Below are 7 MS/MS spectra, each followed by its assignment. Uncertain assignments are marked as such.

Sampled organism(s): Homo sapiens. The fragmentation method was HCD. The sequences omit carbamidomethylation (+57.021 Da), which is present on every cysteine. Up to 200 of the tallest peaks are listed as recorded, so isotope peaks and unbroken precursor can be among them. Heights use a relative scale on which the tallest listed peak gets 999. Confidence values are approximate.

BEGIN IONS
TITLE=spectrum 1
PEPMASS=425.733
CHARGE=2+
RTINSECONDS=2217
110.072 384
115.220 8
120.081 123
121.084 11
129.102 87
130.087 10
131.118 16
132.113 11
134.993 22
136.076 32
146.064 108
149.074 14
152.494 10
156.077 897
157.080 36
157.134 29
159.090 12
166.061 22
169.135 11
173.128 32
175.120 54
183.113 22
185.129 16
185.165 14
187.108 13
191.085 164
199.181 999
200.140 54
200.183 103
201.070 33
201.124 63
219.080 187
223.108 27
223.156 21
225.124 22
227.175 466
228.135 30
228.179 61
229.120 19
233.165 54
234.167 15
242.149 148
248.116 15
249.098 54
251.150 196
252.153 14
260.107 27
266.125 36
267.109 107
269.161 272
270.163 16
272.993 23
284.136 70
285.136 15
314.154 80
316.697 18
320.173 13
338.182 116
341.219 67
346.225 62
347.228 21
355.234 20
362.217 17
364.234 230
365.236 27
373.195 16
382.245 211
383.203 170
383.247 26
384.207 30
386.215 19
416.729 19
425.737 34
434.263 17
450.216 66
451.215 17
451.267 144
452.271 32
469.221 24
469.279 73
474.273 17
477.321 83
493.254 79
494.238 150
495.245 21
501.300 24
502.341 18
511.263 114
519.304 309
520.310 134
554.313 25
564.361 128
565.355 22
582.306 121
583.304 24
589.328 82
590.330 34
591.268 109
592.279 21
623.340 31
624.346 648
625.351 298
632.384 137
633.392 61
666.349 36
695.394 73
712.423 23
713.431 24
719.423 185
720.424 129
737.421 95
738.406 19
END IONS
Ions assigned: immonium H at 110.072 | y1 at 156.077 | y1 M+1 at 157.080 | a2 at 191.085 | b2-H2O at 201.070 | b2 at 219.080 | y2-H2O at 251.150 | y2-H2O M+1 at 252.153 | y2 at 269.161 | y2 M+1 at 270.163 | b3-H2O at 314.154 | y5++ at 316.697 | int(SIH-H2O) at 320.173 | int(SIH) at 338.182 | y3-H2O at 364.234 | y3-H2O M+1 at 365.236 | y3 at 382.245 | y3 M+1 at 383.247 | parent-H2O++ at 416.729 | parent++ at 425.737 | int(SIHL) at 451.267 | int(SIHL) M+1 at 452.271 | b4 at 469.221 | int(IHLI) at 477.321 | y4 at 519.304 | y4 M+1 at 520.310 | a5 at 554.313 | b5 at 582.306 | b5 M+1 at 583.304 | y5 at 632.384 | y5 M+1 at 633.392 | b6 at 695.394 | y6 at 719.423 | y6 M+1 at 720.424
Interpretation: MSIHLIH
Confidence: 99%
Residues the ladder does not order: none

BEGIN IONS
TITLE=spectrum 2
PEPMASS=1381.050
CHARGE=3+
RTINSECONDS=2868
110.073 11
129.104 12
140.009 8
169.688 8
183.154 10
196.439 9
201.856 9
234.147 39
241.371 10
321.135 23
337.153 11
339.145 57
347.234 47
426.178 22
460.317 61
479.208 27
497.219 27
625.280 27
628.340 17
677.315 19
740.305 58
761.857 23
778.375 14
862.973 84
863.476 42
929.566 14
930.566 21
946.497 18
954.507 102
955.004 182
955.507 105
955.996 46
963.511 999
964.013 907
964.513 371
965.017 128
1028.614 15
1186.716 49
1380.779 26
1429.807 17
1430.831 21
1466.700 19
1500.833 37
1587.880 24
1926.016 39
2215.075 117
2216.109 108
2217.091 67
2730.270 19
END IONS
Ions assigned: immonium H at 110.073 | y1-H2O at 129.104 | y2 at 234.147 | int(SNH-H2O) at 321.135 | int(SNH) at 339.145 | y3 at 347.234 | int(SNHS) at 426.178 | y4 at 460.317 | y16++ at 862.973 | y16++ M+1 at 863.476 | y18-H2O++ at 954.507 | y18-NH3++ at 955.004 | y18-NH3++ M+1 at 955.507 | y18++ at 963.511 | y18++ M+1 at 964.013 | y18++ M+2 at 964.513 | y18++ M+3 at 965.017 | y11 at 1186.716 | y13 at 1429.807 | y14 at 1500.833 | y15 at 1587.880 | y18 at 1926.016
Interpretation: VPVISPMYQLHKPLAEGTPRSNHSAQDSAVENLLLLSK picked at isotope +1
Confidence: 65%
Alternative assignments: VPVISPMYQ[Deamidated]LHKPLAEGTPRSNHSAQDSAVENLLLLSK (confidence 15%); VPVISPMYQLHKPLAEGTPRSN[Deamidated]HSAQDSAVENLLLLSK (confidence 5%)

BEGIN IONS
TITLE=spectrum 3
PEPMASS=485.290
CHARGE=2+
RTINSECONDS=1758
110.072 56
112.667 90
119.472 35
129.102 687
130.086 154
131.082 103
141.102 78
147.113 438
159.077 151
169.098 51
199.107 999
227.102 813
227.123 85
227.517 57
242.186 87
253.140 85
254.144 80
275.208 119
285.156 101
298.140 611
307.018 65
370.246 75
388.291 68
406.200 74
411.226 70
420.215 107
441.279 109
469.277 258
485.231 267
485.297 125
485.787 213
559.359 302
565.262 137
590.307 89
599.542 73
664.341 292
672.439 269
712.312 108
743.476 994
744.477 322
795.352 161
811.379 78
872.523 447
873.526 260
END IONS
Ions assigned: y1-H2O at 129.102 | y1-NH3 at 130.086 | y1 at 147.113 | a2 at 199.107 | b2 at 227.102 | int(IK) at 242.186 | y2 at 275.208 | int(LGN) at 285.156 | b3 at 298.140 | y3 at 388.291 | b4 at 411.226 | y5 at 559.359 | b6-NH3 at 565.262 | y6 at 672.439 | y7 at 743.476 | y7 M+1 at 744.477 | y8 at 872.523 | y8 M+1 at 873.526
Interpretation: PEALGNIKK
Confidence: 99%
Residues the ladder does not order: G5-N6

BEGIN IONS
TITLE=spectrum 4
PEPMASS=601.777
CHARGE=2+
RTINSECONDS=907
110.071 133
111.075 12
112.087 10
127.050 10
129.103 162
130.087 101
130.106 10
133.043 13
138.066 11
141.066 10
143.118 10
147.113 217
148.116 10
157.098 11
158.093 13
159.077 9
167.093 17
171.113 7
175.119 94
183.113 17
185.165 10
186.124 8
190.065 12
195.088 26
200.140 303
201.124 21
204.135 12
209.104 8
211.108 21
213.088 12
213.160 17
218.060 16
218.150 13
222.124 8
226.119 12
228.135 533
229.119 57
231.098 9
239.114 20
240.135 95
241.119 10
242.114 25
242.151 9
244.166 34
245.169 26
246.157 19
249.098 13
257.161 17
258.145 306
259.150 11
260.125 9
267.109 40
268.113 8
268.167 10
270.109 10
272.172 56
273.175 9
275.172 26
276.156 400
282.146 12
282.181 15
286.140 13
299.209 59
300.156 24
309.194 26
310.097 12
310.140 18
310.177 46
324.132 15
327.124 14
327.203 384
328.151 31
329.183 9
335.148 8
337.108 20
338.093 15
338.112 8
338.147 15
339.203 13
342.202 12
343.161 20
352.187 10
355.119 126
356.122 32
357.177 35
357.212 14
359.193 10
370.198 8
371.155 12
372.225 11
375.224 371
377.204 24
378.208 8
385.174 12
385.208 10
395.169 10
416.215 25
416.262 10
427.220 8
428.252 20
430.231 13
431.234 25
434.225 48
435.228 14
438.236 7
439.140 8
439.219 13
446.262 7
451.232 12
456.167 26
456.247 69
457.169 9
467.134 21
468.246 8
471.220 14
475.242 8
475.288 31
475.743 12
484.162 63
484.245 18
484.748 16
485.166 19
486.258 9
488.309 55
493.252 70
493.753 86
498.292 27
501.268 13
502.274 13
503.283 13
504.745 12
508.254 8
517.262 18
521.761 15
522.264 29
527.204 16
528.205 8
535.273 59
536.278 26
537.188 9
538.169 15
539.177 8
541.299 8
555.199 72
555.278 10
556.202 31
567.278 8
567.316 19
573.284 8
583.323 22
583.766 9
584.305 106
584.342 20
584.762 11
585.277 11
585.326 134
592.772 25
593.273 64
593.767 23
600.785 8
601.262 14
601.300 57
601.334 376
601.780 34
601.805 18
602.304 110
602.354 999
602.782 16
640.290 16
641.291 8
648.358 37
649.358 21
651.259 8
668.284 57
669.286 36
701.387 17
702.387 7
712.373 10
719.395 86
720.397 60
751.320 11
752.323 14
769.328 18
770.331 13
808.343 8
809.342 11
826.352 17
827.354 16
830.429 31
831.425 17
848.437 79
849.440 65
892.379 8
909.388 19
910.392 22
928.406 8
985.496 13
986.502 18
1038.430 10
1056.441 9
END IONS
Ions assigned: immonium H at 110.071 | immonium H M+1 at 111.075 | y1-H2O at 129.103 | y1-NH3 at 130.087 | y1-H2O M+1 at 130.106 | a1 at 133.043 | y1 at 147.113 | y1 M+1 at 148.116 | a2 at 190.065 | b2 at 218.060 | int(TGT-H2O) at 242.114 | y2-H2O at 258.145 | y2-H2O M+1 at 259.150 | int(TGT) at 260.125 | y2 at 276.156 | int(GHE) at 324.132 | a3 at 327.124 | b3-H2O at 337.108 | b3-H2O M+1 at 338.112 | int(HEA) at 338.147 | b3 at 355.119 | b3 M+1 at 356.122 | y3-H2O at 359.193 | y3 at 377.204 | y3 M+1 at 378.208 | b7++ at 385.174 | int(GHEA) at 395.169 | y4-H2O at 416.215 | y4 at 434.225 | y4 M+1 at 435.228 | int(HEAL) at 451.232 | a4 at 456.167 | a4 M+1 at 457.169 | b4 at 484.162 | y9-H2O++ at 484.245 | y9-H2O++ M+1 at 484.748 | b4 M+1 at 485.166 | y9++ at 493.252 | y9++ M+1 at 493.753 | y5-H2O at 517.262 | y10++ at 521.761 | a5 at 527.204 | a5 M+1 at 528.205 | y5 at 535.273 | y5 M+1 at 536.278 | b5-H2O at 537.188 | b5 at 555.199 | b5 M+1 at 556.202 | parent-H2O++ at 592.772 | parent++ at 601.780 | a6 at 640.290 | a6 M+1 at 641.291 | y6 at 648.358 | y6 M+1 at 649.358 | b6 at 668.284 | b6 M+1 at 669.286 | y7-H2O at 701.387 | y7-H2O M+1 at 702.387 | y7 at 719.395 | y7 M+1 at 720.397 | b7-H2O at 751.320 | b7 at 769.328 | b7 M+1 at 770.331 | b8-H2O at 808.343 | b8 at 826.352 | b8 M+1 at 827.354 | y8-H2O at 830.429 | y8-H2O M+1 at 831.425 | y8 at 848.437 | y8 M+1 at 849.440 | b9-H2O at 909.388 | y9 at 985.496 | b10-H2O at 1038.430 | b10 at 1056.441
Interpretation: CGHEALTGTEK
Confidence: 99%
Residues the ladder does not order: none

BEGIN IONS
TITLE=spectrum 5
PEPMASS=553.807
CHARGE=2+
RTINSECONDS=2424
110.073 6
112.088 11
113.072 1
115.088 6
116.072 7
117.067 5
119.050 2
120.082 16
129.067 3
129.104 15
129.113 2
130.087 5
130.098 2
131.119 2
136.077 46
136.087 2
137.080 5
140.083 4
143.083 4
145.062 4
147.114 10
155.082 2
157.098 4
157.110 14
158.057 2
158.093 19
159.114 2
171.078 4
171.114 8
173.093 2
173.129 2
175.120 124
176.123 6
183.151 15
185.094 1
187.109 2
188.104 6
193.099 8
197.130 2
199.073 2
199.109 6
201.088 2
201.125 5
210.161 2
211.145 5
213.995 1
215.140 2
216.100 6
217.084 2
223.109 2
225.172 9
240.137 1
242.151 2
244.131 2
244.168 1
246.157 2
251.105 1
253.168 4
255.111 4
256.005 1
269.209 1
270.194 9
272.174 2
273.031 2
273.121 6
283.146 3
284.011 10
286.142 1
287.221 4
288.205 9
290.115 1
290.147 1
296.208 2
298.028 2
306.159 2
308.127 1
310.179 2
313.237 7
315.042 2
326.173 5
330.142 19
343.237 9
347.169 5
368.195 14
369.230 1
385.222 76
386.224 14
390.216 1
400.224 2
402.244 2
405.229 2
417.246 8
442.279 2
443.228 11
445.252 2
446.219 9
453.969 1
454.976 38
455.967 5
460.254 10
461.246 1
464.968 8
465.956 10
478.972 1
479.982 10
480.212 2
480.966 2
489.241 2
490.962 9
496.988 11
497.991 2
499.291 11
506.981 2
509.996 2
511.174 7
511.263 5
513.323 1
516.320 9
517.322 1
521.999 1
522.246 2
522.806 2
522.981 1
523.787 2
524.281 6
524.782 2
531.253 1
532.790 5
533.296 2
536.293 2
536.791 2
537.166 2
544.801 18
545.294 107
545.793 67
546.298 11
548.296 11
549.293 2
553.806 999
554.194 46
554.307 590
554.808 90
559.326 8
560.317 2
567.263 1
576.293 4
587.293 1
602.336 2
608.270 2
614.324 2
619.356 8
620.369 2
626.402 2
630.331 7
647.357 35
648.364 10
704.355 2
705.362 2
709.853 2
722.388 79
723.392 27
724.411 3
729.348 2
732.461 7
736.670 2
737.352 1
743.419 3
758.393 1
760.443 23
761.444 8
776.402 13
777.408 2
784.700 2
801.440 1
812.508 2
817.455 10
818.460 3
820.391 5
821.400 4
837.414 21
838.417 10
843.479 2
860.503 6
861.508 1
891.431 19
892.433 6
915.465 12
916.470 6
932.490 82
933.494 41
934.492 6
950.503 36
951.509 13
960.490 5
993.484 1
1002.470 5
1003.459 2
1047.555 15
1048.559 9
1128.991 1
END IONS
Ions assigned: immonium R-NH3 at 112.088 | a1 at 129.113 | immonium Y at 136.077 | immonium Y M+1 at 137.080 | y1-H2O at 157.110 | y1-NH3 at 158.093 | int(LG) at 171.114 | y1 at 175.120 | y1 M+1 at 176.123 | b2-NH3 at 253.168 | b2 at 270.194 | y2-NH3 at 273.121 | int(LGD) at 286.142 | y2 at 290.147 | y3-NH3 at 330.142 | y3 at 347.169 | b3-NH3 at 368.195 | b3 at 385.222 | b3 M+1 at 386.224 | y4-NH3 at 443.228 | y4 at 460.254 | parent-H2O++ at 544.801 | parent-NH3++ at 545.294 | parent-NH3++ M+1 at 545.793 | parent-NH3++ M+2 at 546.298 | parent++ at 553.806 | parent++ M+1 at 554.307 | parent++ M+2 at 554.808 | y5 at 559.326 | a5 at 619.356 | b5-NH3 at 630.331 | b5 at 647.357 | b5 M+1 at 648.364 | y6-NH3 at 705.362 | y6 at 722.388 | y6 M+1 at 723.392 | b6-NH3 at 743.419 | b6 at 760.443 | b6 M+1 at 761.444 | b7 at 817.455 | b7 M+1 at 818.460 | y7-NH3 at 820.391 | y7-NH3 M+1 at 821.400 | y7 at 837.414 | y7 M+1 at 838.417 | b8-NH3 at 915.465 | b8-NH3 M+1 at 916.470 | b8 at 932.490 | b8 M+1 at 933.494 | b8 M+2 at 934.492 | y8 at 950.503 | y8 M+1 at 951.509
Interpretation: RLDYVLGDR
Confidence: 99%
Residues the ladder does not order: none

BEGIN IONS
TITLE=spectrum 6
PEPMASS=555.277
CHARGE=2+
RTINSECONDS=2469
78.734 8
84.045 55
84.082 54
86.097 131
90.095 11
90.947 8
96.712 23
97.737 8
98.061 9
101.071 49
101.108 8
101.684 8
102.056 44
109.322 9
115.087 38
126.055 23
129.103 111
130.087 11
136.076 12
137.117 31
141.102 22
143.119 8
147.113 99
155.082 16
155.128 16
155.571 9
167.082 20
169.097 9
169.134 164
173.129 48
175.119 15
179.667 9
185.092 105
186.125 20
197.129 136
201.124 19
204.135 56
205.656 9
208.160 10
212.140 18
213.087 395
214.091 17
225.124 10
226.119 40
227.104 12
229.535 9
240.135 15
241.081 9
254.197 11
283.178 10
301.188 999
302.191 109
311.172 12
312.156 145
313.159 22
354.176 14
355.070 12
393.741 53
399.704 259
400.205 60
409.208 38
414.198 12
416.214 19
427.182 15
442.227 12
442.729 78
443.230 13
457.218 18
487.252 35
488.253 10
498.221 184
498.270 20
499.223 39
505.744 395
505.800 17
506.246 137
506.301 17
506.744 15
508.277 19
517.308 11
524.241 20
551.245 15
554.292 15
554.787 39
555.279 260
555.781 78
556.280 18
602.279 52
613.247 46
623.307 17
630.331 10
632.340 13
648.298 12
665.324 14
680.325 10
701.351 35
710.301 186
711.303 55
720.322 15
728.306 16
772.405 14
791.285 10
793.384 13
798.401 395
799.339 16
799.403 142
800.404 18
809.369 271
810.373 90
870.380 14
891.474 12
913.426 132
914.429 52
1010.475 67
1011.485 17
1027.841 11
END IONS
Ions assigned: immonium K-NH3 at 84.082 | immonium K at 101.108 | y1-H2O at 129.103 | y1-NH3 at 130.087 | y1 at 147.113 | int(PG) at 155.082 | a2 at 169.134 | int(PD-CO) at 185.092 | y2-H2O at 186.125 | b2 at 197.129 | y2 at 204.135 | int(PD) at 213.087 | int(PD) M+1 at 214.091 | y3-H2O at 283.178 | y3 at 301.188 | y3 M+1 at 302.191 | b3 at 312.156 | b3 M+1 at 313.159 | y8++ at 399.704 | y8++ M+1 at 400.205 | b4 at 409.208 | y4 at 416.214 | int(DPVD) at 427.182 | y9++ at 457.218 | y5 at 487.252 | y5 M+1 at 488.253 | int(PVDAD) at 498.221 | int(PVDAD) M+1 at 499.223 | y10++ at 505.744 | y10++ M+1 at 506.246 | y10++ M+2 at 506.744 | b5 at 508.277 | parent++ at 555.279 | parent++ M+1 at 555.781 | parent++ M+2 at 556.280 | y6 at 602.279 | b6 at 623.307 | y7 at 701.351 | y8 at 798.401 | y8 M+1 at 799.403 | y8 M+2 at 800.404 | b8 at 809.369 | b8 M+1 at 810.373 | y9 at 913.426 | y9 M+1 at 914.429 | y10 at 1010.475 | y10 M+1 at 1011.485
Interpretation: VPDPVDADPGK
Confidence: 99%
Residues the ladder does not order: none

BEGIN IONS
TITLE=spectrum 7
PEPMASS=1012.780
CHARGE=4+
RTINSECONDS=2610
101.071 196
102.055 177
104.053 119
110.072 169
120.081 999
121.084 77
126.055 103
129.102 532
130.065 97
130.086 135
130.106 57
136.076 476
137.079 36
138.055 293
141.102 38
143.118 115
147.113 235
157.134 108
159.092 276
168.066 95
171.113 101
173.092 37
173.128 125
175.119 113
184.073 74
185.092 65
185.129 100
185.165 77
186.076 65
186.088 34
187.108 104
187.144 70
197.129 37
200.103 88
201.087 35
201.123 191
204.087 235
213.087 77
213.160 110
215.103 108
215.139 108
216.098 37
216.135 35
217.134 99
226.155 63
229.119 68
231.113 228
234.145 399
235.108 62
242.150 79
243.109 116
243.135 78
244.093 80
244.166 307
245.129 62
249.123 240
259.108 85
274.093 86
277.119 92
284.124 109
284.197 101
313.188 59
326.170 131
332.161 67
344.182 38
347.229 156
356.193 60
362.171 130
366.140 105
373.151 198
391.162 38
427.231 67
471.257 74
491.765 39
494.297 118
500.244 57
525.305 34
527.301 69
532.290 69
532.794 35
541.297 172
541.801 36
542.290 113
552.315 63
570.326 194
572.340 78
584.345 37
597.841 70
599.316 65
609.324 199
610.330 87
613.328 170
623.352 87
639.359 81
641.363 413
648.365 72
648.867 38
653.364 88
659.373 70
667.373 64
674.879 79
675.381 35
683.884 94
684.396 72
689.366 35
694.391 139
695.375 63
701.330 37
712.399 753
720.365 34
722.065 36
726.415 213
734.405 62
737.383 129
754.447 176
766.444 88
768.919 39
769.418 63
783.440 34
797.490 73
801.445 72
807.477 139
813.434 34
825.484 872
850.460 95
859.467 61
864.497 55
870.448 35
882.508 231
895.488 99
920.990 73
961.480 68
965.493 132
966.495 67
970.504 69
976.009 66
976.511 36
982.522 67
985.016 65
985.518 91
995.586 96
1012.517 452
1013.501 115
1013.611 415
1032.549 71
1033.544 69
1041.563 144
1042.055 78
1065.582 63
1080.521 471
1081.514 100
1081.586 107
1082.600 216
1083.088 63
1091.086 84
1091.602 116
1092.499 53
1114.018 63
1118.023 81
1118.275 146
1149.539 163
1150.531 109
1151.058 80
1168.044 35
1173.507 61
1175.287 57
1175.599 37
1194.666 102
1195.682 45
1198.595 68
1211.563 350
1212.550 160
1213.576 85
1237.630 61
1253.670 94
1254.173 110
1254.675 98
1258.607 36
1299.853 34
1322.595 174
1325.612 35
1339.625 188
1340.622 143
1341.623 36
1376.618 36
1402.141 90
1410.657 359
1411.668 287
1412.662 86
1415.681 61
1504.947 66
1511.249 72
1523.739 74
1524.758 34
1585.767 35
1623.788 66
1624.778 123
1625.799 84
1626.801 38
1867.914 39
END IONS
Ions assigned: immonium Q at 101.071 | immonium E at 102.055 | immonium M at 104.053 | immonium F at 120.081 | immonium F M+1 at 121.084 | y1-H2O at 129.102 | y1-NH3 at 130.086 | y1-H2O M+1 at 130.106 | a2 at 141.102 | y1 at 147.113 | b4-NH3++ at 197.129 | y2-H2O at 216.135 | y2 at 234.145 | int(LAQ) at 313.188 | int(LET-H2O) at 326.170 | int(LET) at 344.182 | y3 at 347.229 | int(QDF) at 391.162 | b9++ at 491.765 | y4 at 494.297 | b5 at 525.305 | b10-H2O++ at 532.290 | b10-H2O++ M+1 at 532.794 | b10++ at 541.297 | b10++ M+1 at 541.801 | b11++ at 597.841 | y5 at 609.324 | y5 M+1 at 610.330 | b12-H2O++ at 639.359 | b12++ at 648.365 | b12++ M+1 at 648.867 | b6 at 653.364 | b13-H2O++ at 674.879 | b13-H2O++ M+1 at 675.381 | b13++ at 683.884 | b14++ at 734.405 | y6 at 737.383 | b7 at 766.444 | b15-H2O++ at 768.919 | b15-H2O++ M+1 at 769.418 | b16++ at 813.434 | y7 at 850.460 | b8 at 895.488 | b18++ at 920.990 | y8 at 965.493 | y8 M+1 at 966.495 | y35++++ at 970.504 | b19-H2O++ at 976.009 | b19-H2O++ M+1 at 976.511 | b9 at 982.522 | b19++ at 985.016 | b19++ M+1 at 985.518 | b20-H2O++ at 1032.549 | b20++ at 1041.563 | y9 at 1080.521 | b10 at 1081.586 | b21++ at 1091.086 | b11 at 1194.666 | y10 at 1211.563 | b24-H2O++ at 1253.670 | b24-H2O++ M+1 at 1254.173 | b24-H2O++ M+2 at 1254.675 | y11-NH3 at 1322.595 | y11 at 1339.625 | y11 M+1 at 1340.622 | y11 M+2 at 1341.623 | y12 at 1410.657 | y12 M+1 at 1411.668 | y12 M+2 at 1412.662 | y13 at 1523.739 | y14 at 1624.778
Interpretation: PAKLDQIESVITATSANTQLVLETLAQMDDLQDFLSK picked at isotope +1
Confidence: 90%
Residues the ladder does not order: P1-A2, K3-D5, S15-A16, N17-T18, L22-E23